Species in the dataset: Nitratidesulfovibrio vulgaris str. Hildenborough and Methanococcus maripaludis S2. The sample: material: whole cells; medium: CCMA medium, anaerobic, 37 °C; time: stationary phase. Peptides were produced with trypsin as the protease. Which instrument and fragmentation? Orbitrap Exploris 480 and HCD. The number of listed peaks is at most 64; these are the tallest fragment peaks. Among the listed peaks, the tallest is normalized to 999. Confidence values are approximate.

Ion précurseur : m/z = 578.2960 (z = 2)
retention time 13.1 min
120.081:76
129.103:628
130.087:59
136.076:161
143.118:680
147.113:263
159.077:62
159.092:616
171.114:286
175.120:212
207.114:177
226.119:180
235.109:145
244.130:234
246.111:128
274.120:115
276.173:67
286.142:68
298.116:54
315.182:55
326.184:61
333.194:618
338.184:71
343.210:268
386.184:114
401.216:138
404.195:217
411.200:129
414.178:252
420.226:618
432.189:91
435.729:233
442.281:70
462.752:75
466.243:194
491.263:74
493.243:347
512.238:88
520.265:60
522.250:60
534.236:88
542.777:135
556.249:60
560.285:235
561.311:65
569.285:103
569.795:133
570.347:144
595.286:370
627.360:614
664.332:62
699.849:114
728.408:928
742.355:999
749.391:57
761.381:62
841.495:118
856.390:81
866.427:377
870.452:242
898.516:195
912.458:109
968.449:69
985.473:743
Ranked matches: {"AVDKFEYQR": 0.99}
Elemental formula: C52H78N14O16
Monoisotopic mass: 1154.5720 Da
Precursor mass error: +4.7 ppm
Bonds covered: 7 of 8
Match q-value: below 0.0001
Species: Nitratidesulfovibrio vulgaris
Residues whose order the peaks leave open: Y7-Q8
Peak identities:
120.081:76 "imm F"
129.103:628 "unassigned"
130.087:59 "unassigned"
136.076:161 "imm Y"
143.118:680 "a2"
147.113:263 "unassigned"
159.077:62 "unassigned"
159.092:616 "unassigned"
171.114:286 "b2"
175.120:212 "y1"
207.114:177 "unassigned"
226.119:180 "unassigned"
235.109:145 "unassigned"
244.130:234 "unassigned"
246.111:128 "unassigned"
274.120:115 "unassigned"
276.173:67 "unassigned"
286.142:68 "b3"
298.116:54 "unassigned"
315.182:55 "unassigned"
326.184:61 "unassigned"
333.194:618 "unassigned"
338.184:71 "unassigned"
343.210:268 "unassigned"
386.184:114 "unassigned"
401.216:138 "unassigned"
404.195:217 "unassigned"
411.200:129 "unassigned"
414.178:252 "unassigned"
420.226:618 "unassigned"
432.189:91 "unassigned"
435.729:233 "y6^2"
442.281:70 "unassigned"
462.752:75 "unassigned"
466.243:194 "y3"
491.263:74 "unassigned"
493.243:347 "y7^2"
512.238:88 "unassigned"
520.265:60 "unassigned"
522.250:60 "unassigned"
534.236:88 "unassigned"
542.777:135 "y8^2"
556.249:60 "unassigned"
560.285:235 "unassigned"
561.311:65 "b5"
569.285:103 "unassigned"
569.795:133 "unassigned"
570.347:144 "unassigned"
595.286:370 "y4"
627.360:614 "unassigned"
664.332:62 "unassigned"
699.849:114 "unassigned"
728.408:928 "unassigned"
742.355:999 "y5"
749.391:57 "unassigned"
761.381:62 "unassigned"
841.495:118 "unassigned"
856.390:81 "unassigned"
866.427:377 "unassigned"
870.452:242 "y6"
898.516:195 "unassigned"
912.458:109 "unassigned"
968.449:69 "y7-NH3"
985.473:743 "y7"
Probable second peptide in the scan: GGGSGLTGGAVPAR (2+, m/z 578.81): y3 (343.210) | y4 (442.281) | y7 (627.360) | y8 (728.408) | y9 (841.495) | y10 (898.516)